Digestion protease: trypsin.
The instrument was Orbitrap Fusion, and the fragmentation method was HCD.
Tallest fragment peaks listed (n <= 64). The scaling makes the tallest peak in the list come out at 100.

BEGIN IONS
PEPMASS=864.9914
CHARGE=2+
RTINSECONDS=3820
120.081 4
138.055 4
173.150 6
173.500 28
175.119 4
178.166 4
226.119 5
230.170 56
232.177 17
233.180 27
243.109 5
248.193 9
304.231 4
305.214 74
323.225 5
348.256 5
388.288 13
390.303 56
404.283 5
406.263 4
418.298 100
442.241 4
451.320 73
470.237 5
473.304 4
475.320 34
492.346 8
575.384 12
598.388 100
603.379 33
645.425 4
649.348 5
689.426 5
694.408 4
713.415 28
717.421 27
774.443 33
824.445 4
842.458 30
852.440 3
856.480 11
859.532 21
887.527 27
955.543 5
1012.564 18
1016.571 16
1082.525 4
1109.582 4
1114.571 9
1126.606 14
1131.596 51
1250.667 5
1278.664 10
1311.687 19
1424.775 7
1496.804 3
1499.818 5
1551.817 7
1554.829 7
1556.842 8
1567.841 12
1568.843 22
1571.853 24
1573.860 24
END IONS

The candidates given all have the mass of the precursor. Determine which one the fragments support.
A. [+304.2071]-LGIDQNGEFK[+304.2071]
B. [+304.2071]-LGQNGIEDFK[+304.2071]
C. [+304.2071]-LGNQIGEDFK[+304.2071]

B
b and y ions with a match: 7 for A, 17 for B and 13 for C.

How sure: 0.99
Explained peaks: 451.32 [y1] | 598.39 [y2] | 713.42 [y3] | 842.46 [y4] | 955.54 [y5] | 1012.56 [y6] | 1126.61 [y7] | 1311.69 [y9] | 418.30 [b1] | 475.32 [b2] | 603.38 [b3] | 717.42 [b4] | 774.44 [b5] | 887.53 [b6] | 1016.57 [b7] | 1131.60 [b8] | 1278.66 [b9] | 824.45 [y4-H2O] | 1109.58 [y7-NH3] | 1114.57 [b8-NH3] | 390.30 [a1] | 575.38 [a3] | 689.43 [a4] | 859.53 [a6] | 1250.67 [a9] | 856.48 [precursor-NH3²⁺] | 243.11 [QN internal] | 120.08 [immonium F] | 305.21 [cleaved tag]